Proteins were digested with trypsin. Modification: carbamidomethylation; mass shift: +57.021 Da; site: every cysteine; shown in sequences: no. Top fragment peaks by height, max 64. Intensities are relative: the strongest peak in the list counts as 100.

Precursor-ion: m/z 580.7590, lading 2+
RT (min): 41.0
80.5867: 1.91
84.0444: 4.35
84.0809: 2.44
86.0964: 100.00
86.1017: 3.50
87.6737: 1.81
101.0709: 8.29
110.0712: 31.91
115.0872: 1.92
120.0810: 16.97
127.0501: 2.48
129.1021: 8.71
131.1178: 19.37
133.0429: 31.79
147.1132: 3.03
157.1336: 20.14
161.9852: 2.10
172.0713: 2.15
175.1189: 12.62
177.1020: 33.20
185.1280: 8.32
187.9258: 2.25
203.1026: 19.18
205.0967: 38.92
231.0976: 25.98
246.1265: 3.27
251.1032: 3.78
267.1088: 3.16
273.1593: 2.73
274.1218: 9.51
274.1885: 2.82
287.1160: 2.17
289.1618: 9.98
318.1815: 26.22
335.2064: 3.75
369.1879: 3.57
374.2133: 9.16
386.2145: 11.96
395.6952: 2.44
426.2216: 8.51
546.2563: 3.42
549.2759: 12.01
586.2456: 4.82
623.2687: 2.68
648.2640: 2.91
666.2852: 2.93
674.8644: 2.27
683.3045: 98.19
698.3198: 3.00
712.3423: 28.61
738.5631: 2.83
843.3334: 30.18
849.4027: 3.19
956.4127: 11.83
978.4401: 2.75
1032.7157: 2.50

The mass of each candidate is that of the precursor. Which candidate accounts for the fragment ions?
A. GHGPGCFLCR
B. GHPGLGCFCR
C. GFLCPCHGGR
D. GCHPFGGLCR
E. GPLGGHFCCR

C, namely GFLCPCHGGR. For the b and y ions, the match counts are 1 for A, 1 for B, 9 for C, 1 for D and 1 for E.

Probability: 0.99
Fragment annotation: 175.1189 -> y1; 289.1618 -> y3; 426.2216 -> y4; 586.2456 -> y5; 683.3045 -> y6; 843.3334 -> y7; 956.4127 -> y8; 205.0967 -> b2; 318.1815 -> b3; 177.1020 -> a2; 246.1265 -> internal-LC-CO; 274.1218 -> internal-LC; 86.0964 -> imm L/I; 110.0712 -> imm H; 120.0810 -> imm F; 133.0429 -> imm C(cam)